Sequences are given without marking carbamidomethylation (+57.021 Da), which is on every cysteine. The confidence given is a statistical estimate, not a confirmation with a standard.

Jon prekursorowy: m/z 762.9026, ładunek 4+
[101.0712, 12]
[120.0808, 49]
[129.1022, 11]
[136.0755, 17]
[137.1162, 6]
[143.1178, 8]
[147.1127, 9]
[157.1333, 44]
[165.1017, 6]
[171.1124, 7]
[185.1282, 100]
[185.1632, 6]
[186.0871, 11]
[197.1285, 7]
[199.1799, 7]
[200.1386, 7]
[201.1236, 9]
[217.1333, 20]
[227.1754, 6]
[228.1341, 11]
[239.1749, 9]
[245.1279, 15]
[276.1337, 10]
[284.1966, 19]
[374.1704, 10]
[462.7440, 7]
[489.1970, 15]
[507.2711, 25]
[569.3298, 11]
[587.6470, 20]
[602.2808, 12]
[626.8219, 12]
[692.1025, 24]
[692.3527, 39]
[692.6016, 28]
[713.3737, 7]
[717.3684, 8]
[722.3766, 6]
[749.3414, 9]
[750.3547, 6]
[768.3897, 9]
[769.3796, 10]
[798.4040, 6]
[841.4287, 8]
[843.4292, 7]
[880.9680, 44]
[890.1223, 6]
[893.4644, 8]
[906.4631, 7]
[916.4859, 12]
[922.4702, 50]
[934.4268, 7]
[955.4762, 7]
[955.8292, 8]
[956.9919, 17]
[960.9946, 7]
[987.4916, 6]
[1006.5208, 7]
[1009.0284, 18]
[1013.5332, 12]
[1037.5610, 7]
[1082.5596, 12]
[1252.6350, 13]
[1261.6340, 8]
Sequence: ALVPFEDLFGQAPGGERDKASFLQTVQK - fairly high, 90%
Modifications: none
Protein's organism: Homo sapiens
Order not fixed by the main ion series: A1-L2, F5-L8, G10-Q11, P13-Q27
Fragment annotation:
imm. Q: 101.07
imm. F: 120.08
y1-H2O: 129.10
y1: 147.11
a2: 157.13
b2: 185.13
int(GQ): 186.09
int(VP): 197.13
int(KA): 200.14
int(TV): 201.12
int(PF-CO): 217.13
int(VQ): 228.13
int(PF): 245.13
b3: 284.20
int(PFE): 374.17
int(PFED): 489.20
y16^3+: 587.65
int(PFEDL): 602.28
y25^4+: 692.10
y25^4+ M+1: 692.35
y25^4+ M+2: 692.60
y16^2+: 880.97
y24^3+: 890.12
y17^2+: 916.49
y25^3+: 922.47
y19^2+: 1009.03
y20^2+: 1082.56

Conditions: The sample originates from Homo sapiens. The sample: material: prostate tissue (FFPE radical prostatectomy); extract: whole cell protein extract, SAX fractionated; method: Super-SILAC spike-in reference, Q Exactive. The peptides result from digestion with trypsin. The technique used to fragment the peptides was HCD.